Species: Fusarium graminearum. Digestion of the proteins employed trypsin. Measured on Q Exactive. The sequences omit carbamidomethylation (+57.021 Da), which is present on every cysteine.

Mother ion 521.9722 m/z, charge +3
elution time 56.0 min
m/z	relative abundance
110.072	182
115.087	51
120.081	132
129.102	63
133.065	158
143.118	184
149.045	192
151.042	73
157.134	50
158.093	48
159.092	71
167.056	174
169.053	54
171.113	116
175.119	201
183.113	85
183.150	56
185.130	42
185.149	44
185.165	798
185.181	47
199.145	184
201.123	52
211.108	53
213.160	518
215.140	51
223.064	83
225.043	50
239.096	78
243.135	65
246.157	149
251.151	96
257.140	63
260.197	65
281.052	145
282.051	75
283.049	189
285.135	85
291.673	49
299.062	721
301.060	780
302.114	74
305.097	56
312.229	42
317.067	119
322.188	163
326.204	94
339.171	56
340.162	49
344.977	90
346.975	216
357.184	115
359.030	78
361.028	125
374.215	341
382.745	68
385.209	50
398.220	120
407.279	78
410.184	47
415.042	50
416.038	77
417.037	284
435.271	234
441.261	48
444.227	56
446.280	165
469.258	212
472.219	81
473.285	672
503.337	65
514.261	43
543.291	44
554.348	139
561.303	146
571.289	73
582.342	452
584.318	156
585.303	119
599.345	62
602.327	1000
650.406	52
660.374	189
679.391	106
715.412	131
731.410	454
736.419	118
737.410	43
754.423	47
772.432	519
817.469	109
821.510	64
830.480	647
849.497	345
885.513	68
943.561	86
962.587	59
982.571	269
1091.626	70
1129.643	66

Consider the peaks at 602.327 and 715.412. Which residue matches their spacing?
The two peaks differ by 113.085; this matches leucine or isoleucine (L/I), residue mass 113.084.

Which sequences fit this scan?
IALHFPLGLEVQAR
Assignment confidence: 0.99
Alternatives: none close

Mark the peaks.
y5+ at 602.327, y4+ at 473.285, y7+ at 772.432, b5+ at 582.342, b8+ at 849.497, y3+ at 374.215, y9+ at 982.571, b4+ at 435.271, internal ALHF at 469.258, y1+ at 175.119, imm H at 110.072, internal ALH at 322.188, y5-H2O+ at 584.318, y2+ at 246.157, a5+ at 554.348, imm F at 120.081, y6+ at 715.412, internal LHF at 398.220, y5-NH3+ at 585.303, b6+ at 679.391, a4+ at 407.279, b10+ at 1091.626, y8+ at 885.513, y10+ at 1129.643, a8+ at 821.510, b9+ at 962.587, a2+ at 157.134, b5++ at 291.673, y1-NH3+ at 158.093, y7-H2O+ at 754.423, b2+ at 185.130

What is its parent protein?
DUF6699 domain-containing protein (FUG_LOCUS804, A0A2H3G0R1, Gibberella zeae), residues 88 to 101.

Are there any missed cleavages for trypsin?
No.

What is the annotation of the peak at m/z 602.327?
What appears at m/z 602.327 is y5+, namely the last 5 residues (EVQAR), charge 1+.

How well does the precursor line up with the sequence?
The error is +0.9 ppm relative to the theoretical m/z of 521.9717.